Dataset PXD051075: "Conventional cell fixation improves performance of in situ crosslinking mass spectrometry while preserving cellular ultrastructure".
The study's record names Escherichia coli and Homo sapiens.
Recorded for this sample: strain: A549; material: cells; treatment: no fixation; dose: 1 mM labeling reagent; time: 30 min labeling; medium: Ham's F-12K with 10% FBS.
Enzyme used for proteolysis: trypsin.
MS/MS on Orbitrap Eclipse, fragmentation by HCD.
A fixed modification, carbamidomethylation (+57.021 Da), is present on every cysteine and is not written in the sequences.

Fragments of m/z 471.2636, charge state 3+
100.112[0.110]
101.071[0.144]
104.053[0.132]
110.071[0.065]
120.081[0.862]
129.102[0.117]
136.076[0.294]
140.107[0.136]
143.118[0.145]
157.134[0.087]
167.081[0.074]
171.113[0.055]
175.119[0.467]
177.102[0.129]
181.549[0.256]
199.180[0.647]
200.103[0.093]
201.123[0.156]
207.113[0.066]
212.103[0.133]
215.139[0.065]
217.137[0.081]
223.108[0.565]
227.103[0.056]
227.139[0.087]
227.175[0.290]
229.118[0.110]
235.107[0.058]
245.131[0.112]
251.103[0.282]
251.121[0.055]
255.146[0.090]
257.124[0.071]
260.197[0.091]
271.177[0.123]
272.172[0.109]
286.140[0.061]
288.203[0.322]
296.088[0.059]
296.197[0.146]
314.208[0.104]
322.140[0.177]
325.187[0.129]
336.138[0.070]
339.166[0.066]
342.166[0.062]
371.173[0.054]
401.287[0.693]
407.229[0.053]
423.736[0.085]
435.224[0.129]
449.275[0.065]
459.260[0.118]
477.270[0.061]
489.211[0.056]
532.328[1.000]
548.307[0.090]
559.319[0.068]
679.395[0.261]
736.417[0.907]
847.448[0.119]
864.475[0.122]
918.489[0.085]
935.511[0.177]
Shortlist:
1. IISYAQGFMLLR 0.99
Explained intensity: 77% | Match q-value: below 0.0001 | Taxon: Homo sapiens
Explained peaks:
  101.071 immonium Q
  104.053 immonium M
  120.081 immonium F
  136.076 immonium Y
  175.119 y1
  199.180 a2
  200.103 int. AQ
  201.123 int. IS
  207.113 int. YA-CO
  217.137 int. ML-CO
  223.108 int. SY-CO
  227.175 b2
  235.107 int. YA
  245.131 int. ML
  251.103 int. SY
  257.124 int. AQG
  271.177 y2-NH3
  288.203 y2
  296.197 b3-H2O
  314.208 b3
  322.140 int. SYA
  336.138 int. GFM
  401.287 y3
  435.224 int. ISYA
  449.275 a4
  459.260 b4-H2O
  477.270 b4
  532.328 y4
  548.307 b5
  679.395 y5
  736.417 y6
  847.448 y7-NH3
  864.475 y7
  918.489 y8-NH3
  935.511 y8